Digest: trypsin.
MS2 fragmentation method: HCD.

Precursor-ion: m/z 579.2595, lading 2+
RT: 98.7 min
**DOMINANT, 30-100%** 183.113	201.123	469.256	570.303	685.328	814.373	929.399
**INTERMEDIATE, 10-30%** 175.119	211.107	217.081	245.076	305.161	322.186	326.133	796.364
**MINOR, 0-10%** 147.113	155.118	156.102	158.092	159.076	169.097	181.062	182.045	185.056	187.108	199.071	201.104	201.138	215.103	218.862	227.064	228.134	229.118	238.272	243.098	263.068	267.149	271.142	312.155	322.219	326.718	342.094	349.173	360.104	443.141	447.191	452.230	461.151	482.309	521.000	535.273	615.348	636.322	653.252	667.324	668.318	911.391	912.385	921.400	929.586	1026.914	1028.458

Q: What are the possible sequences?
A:
1) EVDEDTFFR, probability 0.99

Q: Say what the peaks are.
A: 158.092 -> y1-NH3; 175.119 -> y1; 187.108 -> VD-CO internal; 199.071 -> DT-H2O internal; 201.123 -> a2; 211.107 -> b2-H2O; 215.103 -> VD internal; 217.081 -> DT internal; 227.064 -> DE-H2O internal; 229.118 -> b2; 245.076 -> DE internal; 305.161 -> y2-NH3; 322.186 -> y2; 326.133 -> b3-H2O; 342.094 -> DED-H2O internal; 360.104 -> DED internal; 452.230 -> y3-NH3; 461.151 -> DEDT internal; 469.256 -> y3; 570.303 -> y4; 667.324 -> y5-H2O; 685.328 -> y5; 796.364 -> y6-H2O; 814.373 -> y6; 911.391 -> y7-H2O; 929.399 -> y7; 1028.458 -> y8

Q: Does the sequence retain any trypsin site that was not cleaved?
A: Zero.

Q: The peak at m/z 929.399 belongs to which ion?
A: The peak at m/z 929.399 is assigned to y7, which represents the last 7 residues (DEDTFFR), charge 1+.

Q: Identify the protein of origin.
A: Stress response protein (AZI86_07715, A0A150WRG0, Bdellovibrio bacteriovorus), residues 243 to 251 (not unique: other genes encoding it, 3).